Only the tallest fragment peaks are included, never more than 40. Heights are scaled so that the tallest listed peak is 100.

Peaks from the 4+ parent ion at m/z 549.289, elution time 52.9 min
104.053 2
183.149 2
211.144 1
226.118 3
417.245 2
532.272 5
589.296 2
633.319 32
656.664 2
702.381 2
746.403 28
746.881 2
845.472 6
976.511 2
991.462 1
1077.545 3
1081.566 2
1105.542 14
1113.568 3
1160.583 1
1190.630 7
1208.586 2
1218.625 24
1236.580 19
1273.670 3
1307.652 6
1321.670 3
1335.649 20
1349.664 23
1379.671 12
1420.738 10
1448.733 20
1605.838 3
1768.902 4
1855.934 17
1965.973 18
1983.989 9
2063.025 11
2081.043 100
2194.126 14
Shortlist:
1. LPQSYLIHEHMVITDRIE - 99%
Mods: none | Share of listed intensity explained: 84% | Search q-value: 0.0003 | Source protein: Integral membrane protein 2B (ITM2B, Q3T0P7) | Organism: Bos taurus | Measured neutral mass: 2193.127 Da
Marked peaks: 104.053 imm(M), 183.149 a2, 211.144 b2, 226.118 int PQ, 417.245 y3, 532.272 y4, 589.296 b5, 633.319 y5, 702.381 b6, 746.403 y6, 746.881 y12++, 845.472 y7, 976.511 y8, 1081.566 b9, 1113.568 y9, 1190.630 a10, 1218.625 b10, 1321.670 a11, 1349.664 b11, 1379.671 y11, 1420.738 a12, 1448.733 b12, 1605.838 y13, 1768.902 y14, 1855.934 y15, 1965.973 y16-H2O, 1983.989 y16, 2063.025 y17-H2O, 2081.043 y17, 2194.126 precursor

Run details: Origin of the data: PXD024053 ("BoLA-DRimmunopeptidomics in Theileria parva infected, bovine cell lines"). Biological source: Bos taurus. Which protease was used? None; the peptides were measured undigested.